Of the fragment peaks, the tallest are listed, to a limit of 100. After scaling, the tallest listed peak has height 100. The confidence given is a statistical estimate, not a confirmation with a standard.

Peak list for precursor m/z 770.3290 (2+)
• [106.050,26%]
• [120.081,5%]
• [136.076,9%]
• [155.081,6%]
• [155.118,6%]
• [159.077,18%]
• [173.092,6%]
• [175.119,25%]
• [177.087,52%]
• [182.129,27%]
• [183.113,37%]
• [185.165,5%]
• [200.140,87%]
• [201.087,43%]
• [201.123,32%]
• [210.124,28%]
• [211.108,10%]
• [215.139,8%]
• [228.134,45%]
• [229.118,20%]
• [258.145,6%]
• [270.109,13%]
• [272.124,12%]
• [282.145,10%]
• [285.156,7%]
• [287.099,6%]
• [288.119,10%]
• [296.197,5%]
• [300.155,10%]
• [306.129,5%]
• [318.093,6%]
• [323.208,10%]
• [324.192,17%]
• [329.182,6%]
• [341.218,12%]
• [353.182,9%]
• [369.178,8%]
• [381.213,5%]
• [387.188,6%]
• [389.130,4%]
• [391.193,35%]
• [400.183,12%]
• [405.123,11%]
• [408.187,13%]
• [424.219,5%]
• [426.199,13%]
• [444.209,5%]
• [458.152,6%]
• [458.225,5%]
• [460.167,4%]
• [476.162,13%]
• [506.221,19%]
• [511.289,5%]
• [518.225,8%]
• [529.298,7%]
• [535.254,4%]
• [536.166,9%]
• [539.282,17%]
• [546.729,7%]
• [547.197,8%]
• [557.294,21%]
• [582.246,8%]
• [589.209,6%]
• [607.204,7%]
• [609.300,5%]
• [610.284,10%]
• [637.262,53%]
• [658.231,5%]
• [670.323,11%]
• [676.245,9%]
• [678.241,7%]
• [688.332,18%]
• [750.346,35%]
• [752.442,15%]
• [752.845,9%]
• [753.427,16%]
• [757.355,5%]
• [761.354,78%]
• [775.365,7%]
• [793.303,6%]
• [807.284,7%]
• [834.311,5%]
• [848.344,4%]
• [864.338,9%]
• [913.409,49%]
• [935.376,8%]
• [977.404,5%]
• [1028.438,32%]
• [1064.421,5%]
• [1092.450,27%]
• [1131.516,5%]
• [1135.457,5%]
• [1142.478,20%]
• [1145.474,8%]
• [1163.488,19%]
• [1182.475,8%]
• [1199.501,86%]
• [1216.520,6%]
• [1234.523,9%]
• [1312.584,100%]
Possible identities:
  EVASGLMSSDDAAEAS (confidence 99%)
Formula: C60H98N16O29S | Precursor error: +1.8 ppm | Matched intensity: 27% | Backbone bonds with an ion: 12 of 15 | From protein: Allophycocyanin alpha chain (apcA, Q01951) | Protein positions: 135-150 | Organism: Synechocystis sp. | Peptide ends: one end was not made by the enzyme
Annotation: 177.087 = y2+ | 201.123 = a2+ | 1092.450 = b11+ | 106.050 = y1+ | 557.294 = b6+ | 229.118 = b2+ | 1163.488 = b12+ | 159.077 = y2-H2O+ | 688.332 = b7+ | 539.282 = b6-H2O+ | 426.199 = b5-H2O+ | 272.124 = int AAE | 405.123 = int SSDD | 670.323 = b7-H2O+ | 282.145 = b3-H2O+ | 211.108 = b2-H2O+ | 288.119 = y3-H2O+ | 300.155 = b3+ | 1234.523 = b13+ | 1145.474 = b12-H2O+ | 369.178 = b4-H2O+ | 775.365 = b8+ | 529.298 = a6+ | 329.182 = int ASGL | 387.188 = b4+ | 318.093 = int SDD | 1216.520 = b13-H2O+ | 258.145 = int VAS | 1135.457 = y12-H2O+ | 757.355 = b8-H2O+ | 306.129 = y3+ | 444.209 = b5+ | 834.311 = y9-H2O+ | 389.130 = int SDDA

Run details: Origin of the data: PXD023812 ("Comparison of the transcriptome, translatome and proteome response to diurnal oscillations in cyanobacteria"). Source species: Synechocystis sp. PCC 6803 substr. GT-I. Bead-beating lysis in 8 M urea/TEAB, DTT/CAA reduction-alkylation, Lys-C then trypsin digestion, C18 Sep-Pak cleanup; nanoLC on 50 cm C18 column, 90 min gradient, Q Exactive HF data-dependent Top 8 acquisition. Digestion: trypsin. For these measurements the instrument was Q Exactive HF and fragmentation was done by HCD.